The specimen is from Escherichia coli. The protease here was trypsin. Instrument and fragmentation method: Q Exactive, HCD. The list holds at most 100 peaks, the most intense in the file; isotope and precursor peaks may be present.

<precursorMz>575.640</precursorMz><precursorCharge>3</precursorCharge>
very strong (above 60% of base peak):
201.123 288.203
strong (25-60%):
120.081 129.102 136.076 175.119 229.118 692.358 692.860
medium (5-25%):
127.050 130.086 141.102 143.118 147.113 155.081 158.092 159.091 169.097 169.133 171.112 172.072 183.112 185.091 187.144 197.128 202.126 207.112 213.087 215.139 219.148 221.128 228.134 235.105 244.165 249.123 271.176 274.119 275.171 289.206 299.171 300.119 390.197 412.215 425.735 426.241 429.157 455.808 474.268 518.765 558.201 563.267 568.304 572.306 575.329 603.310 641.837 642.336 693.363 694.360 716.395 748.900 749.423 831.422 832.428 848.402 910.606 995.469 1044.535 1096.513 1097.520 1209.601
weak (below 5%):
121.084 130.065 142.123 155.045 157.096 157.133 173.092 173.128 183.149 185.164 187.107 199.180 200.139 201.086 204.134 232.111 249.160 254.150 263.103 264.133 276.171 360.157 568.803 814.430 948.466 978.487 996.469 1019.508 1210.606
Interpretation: DLITFVADRPGHDLR
Estimated probability: 99%
Chemical formula: C76H121N23O23
Monoisotopic mass: 1723.9006 Da
Explained intensity: 53%
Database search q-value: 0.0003
Source protein: dTDP-glucose 4,6-dehydratase 2 (rffG, P27830)
Observed mass: 1723.898 Da
Order not fixed by the main ion series: D1-L2, A7-D8, P10-D13
Fragment ions: 175.119 = y1; 288.203 = y2; 694.360 = y6; 425.735 = y7 2+; 518.765 = y9 2+; 568.304 = y10 2+; 641.837 = y11 2+; 692.358 = y12 2+; 748.900 = y13 2+; 229.118 = b2; 158.092 = y1-NH3; 271.176 = y2-NH3; 948.466 = y8-NH3; 1019.508 = y9-NH3; 572.306 = b5-H2O; 201.123 = a2; 143.118 = internal-VA-CO; 155.081 = internal-PG; 171.112 = internal-VA; 187.144 = internal-IT-CO; 197.128 = internal-IT-H2O; 215.139 = internal-IT; 221.128 = internal-TF-CO; 249.123 = internal-TF; 120.081 = imm. F; 121.084 = imm. F isotope; 202.126 = a2 isotope; 289.206 = y2 isotope; 426.241 = y7 2+ isotope; 568.803 = y10 2+ isotope; 642.336 = y11 2+ isotope; 692.860 = y12 2+ isotope; 693.363 = y12 2+ 2nd isotope